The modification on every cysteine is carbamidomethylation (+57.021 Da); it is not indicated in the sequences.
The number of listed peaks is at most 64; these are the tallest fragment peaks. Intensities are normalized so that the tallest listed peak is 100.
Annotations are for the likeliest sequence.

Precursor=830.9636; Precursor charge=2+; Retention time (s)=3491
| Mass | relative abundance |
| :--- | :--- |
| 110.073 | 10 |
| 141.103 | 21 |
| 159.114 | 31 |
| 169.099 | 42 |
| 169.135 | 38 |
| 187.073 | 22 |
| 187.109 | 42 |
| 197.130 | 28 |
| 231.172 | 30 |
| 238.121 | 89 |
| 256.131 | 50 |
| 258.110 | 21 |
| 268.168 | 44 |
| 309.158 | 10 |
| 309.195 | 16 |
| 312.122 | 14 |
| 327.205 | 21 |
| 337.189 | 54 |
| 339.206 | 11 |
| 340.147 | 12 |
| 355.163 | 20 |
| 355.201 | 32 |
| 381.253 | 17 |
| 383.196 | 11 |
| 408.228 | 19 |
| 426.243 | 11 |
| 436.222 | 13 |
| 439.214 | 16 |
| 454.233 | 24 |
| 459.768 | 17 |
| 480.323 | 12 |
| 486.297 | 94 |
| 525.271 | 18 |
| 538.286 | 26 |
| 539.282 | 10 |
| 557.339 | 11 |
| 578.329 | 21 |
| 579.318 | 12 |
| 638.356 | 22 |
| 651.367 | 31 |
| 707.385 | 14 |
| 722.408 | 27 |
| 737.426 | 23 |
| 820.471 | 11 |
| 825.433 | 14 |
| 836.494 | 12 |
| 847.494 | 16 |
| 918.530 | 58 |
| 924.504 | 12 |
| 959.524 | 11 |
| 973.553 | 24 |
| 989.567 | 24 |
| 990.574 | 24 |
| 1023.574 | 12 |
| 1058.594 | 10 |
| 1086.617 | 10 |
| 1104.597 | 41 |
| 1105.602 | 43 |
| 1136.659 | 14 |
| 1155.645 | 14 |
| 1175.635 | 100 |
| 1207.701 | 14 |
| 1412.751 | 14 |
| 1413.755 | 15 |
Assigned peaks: 231.172 is y2 | 486.297 is y5 | 557.339 is y6 | 825.433 is y8 | 924.504 is y9 | 1023.574 is y10 | 1136.659 is y11 | 1207.701 is y12 | 187.073 is b2 | 258.110 is b3 | 355.163 is b4 | 454.233 is b5 | 525.271 is b6 | 638.356 is b7 | 737.426 is b8 | 836.494 is b9 | 973.553 is b10 | 1104.597 is b11 | 1175.635 is b12 | 436.222 is b5-18 | 579.318 is b12-18(2+) | 1412.751 is b15-18 | 238.121 is int PAS-18 | 256.131 is int PAS | 268.168 is int APV | 339.206 is int APVA | 340.147 is int HMA | 355.201 is int PASV | 381.253 is int PVAL | 383.196 is int DAPV | 439.214 is int VHMA | 480.323 is int PVALV | 110.073 is immonium H | 1105.602 is b11 iso1 | 1413.755 is b15-18 iso1
Likeliest peptide: ADAPVALVVHMAPASVL
Match confidence: confident
Next best: none
PTMs: none
Elemental formula: C75H125N19O21S
Monoisotopic mass: 1659.9018 Da
Intensity explained: 58%
Bond coverage: 12 of 16
Species: Homo sapiens
Observed mass: 1659.913 Da

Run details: Material from Homo sapiens was analysed. Fragmentation = HCD.